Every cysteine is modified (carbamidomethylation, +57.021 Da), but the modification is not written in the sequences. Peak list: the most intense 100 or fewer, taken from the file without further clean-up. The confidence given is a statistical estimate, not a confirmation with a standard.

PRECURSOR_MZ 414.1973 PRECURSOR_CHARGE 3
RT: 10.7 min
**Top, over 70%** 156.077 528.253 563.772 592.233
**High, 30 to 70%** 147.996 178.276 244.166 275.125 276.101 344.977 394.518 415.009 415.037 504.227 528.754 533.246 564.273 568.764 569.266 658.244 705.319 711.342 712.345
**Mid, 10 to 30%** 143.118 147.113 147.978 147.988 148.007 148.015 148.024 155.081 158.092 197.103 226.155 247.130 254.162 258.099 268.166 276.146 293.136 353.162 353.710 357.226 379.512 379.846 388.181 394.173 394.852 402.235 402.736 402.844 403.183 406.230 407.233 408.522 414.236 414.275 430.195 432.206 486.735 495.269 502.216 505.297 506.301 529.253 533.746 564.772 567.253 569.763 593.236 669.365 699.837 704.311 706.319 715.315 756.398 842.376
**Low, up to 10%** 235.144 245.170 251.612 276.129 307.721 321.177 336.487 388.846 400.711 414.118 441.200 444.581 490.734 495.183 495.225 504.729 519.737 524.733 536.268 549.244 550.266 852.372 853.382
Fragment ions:
276.10 y2
432.21 y3
592.23 y4
705.32 y5
353.16 y5(2+)
842.38 y6
528.25 y8(2+)
563.77 y9(2+)
536.27 b5
519.74 y8-17(2+)
158.09 a2
408.52 precursor-17(3+)
528.75 y8(2+) iso1
529.25 y8(2+) iso2
564.27 y9(2+) iso1
564.77 y9(2+) iso2
593.24 y4 iso1
706.32 y5 iso1
Rank 1: NAGRHLCRPC (prob. 99%)
Elemental formula: C48H81N21O14S2
Precursor error: -1.0 ppm
Explained intensity: 28%
Bonds covered: 7 of 9
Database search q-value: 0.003
Neutral mass: 1239.570 Da
Residues the ladder does not order: G3-R4, P9-C10

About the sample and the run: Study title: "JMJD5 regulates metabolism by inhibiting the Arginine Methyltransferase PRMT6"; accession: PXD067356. The study's record names Homo sapiens and Mus musculus. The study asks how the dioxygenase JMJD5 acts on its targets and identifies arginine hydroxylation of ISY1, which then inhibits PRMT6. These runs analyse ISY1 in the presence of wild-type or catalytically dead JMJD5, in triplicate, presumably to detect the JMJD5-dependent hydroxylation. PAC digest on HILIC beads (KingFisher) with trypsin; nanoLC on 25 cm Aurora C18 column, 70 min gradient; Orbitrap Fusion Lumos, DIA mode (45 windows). The sample: genotype: JMJD5 catalytically dead mutant. Digestion of the proteins employed trypsin. Instrument: Orbitrap Fusion Lumos, HCD.